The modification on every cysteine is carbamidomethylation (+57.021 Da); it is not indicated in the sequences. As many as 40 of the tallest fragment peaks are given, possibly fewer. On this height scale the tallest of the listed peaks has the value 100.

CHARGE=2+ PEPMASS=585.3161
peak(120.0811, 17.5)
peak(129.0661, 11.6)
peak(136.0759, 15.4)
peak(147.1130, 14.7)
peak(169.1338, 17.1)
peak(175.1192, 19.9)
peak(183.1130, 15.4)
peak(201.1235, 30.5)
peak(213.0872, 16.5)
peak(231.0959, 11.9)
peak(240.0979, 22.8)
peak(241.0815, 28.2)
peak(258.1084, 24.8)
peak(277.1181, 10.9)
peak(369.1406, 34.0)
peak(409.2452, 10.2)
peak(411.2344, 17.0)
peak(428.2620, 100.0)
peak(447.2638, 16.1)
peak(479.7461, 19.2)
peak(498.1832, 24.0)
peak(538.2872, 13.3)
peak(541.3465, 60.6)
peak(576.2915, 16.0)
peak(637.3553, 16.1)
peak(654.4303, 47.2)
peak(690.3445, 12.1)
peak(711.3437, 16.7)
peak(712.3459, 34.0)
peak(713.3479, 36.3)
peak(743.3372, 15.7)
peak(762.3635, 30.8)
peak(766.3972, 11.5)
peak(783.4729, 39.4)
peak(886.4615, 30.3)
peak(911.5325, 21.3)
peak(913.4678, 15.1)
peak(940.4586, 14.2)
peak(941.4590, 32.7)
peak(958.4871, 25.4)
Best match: EEQEILPGVR
How sure: fairly high
Molecular formula: C50H84N14O18 | Monoisotopic mass: 1168.6088 Da | Explained intensity: 48% | Precursor neutral mass: 1168.618 Da | Order not shown by the fragments: P7-V9
Fragment matches: [(175.1192, "y1"), (231.0959, "a2"), (240.0979, "int. EQ-18"), (241.0815, "b2-18"), (258.1084, "int. EQ"), (369.1406, "b3-18"), (411.2344, "y4-17"), (428.2620, "y4"), (447.2638, "y8-18^2"), (498.1832, "b4-18"), (541.3465, "y5"), (654.4303, "y6"), (783.4729, "y7"), (911.5325, "y8")]

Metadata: The sample was obtained from Moorella thermoacetica ATCC 39073. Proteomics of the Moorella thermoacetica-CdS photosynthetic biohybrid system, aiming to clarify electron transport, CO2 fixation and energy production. Sample conditions: strain: ATCC 39073. Peptides were generated by digestion with trypsin. Peptides were fragmented with HCD and the spectra were recorded on Orbitrap Fusion Lumos.